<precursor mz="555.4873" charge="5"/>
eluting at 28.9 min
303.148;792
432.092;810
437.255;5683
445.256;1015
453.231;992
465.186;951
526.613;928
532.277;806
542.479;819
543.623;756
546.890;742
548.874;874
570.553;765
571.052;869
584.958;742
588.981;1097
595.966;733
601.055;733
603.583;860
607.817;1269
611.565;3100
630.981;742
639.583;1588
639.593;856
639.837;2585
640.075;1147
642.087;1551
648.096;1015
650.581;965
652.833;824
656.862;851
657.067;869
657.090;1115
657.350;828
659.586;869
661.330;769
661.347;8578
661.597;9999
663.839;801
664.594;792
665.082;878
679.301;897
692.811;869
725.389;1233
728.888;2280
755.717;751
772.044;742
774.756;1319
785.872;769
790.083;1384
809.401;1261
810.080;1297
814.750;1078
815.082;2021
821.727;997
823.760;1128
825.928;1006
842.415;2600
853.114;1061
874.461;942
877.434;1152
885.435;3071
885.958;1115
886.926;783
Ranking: {"MSLYRTEELGHPRSQDYRLFFK": "60%", "something else": "40%"}
What each peak is: 437.26 [y(6)^2+] | 728.89 [y(11)^2+] | 815.08 [y(19)^3+ isotope] | 814.75 [y(19)^3+] | 825.93 [y(13)^2+] | 595.97 [b(15)^3+]

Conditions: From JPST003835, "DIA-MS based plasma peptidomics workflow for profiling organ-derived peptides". The sample was obtained from Mus musculus. Recorded for this sample: material: liver; extract: endogenous peptide extract. No digest: the peptides were measured without adding a protease. Mass spectrometer: timsTOF HT.